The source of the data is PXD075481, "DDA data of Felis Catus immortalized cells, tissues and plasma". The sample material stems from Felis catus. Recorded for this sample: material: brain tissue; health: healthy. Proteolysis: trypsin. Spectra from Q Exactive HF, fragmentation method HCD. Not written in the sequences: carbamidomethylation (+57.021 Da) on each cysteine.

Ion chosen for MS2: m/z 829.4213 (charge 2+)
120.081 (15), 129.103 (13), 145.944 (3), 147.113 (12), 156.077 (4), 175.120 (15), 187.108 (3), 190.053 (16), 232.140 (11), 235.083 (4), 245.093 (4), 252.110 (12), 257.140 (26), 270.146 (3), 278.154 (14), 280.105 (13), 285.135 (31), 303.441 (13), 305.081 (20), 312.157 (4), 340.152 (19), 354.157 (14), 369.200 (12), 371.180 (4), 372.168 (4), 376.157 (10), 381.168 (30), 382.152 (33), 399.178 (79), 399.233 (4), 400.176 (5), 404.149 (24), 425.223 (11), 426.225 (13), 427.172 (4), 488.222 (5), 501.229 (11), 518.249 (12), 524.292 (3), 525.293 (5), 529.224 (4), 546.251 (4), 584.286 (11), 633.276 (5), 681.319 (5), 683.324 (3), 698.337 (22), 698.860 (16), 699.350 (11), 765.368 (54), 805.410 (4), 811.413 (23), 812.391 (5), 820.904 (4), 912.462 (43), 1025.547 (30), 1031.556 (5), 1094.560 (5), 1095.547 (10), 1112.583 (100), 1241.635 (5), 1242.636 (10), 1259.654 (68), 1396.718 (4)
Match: FNHFSLTLNTNHGR
Conf.: firm
Molecular formula: C73H108N24O21 | Matched intensity: 68% | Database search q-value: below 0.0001 | Source protein: Glucose-6-phosphate isomerase (GPI, A0ABI7XMM7) | Protein positions: 117-130 | Observed mass: 1656.828 Da | Order not shown by the fragments: F1-N2, T10-N11
Explained peaks:
m/z 120.081: imm F
m/z 175.120: y1
m/z 232.140: y2
m/z 245.093: b2-NH3
m/z 252.110: int. NH
m/z 257.140: int. HF-CO
m/z 285.135: int. HF
m/z 354.157: int. HFS-H2O
m/z 369.200: y3
m/z 371.180: a3
m/z 372.168: int. HFS
m/z 381.168: b3-H2O
m/z 382.152: b3-NH3
m/z 399.178: b3
m/z 518.249: a4
m/z 529.224: b4-NH3
m/z 546.251: b4
m/z 584.286: y5
m/z 633.276: b5
m/z 681.319: y6-NH3
m/z 698.337: y6
m/z 698.860: y12++
m/z 811.413: y7
m/z 820.904: prec-NH3++
m/z 912.462: y8
m/z 1025.547: y9
m/z 1094.560: y10-H2O
m/z 1095.547: y10-NH3
m/z 1112.583: y10
m/z 1241.635: y11-H2O
m/z 1242.636: y11-NH3
m/z 1259.654: y11
m/z 1396.718: y12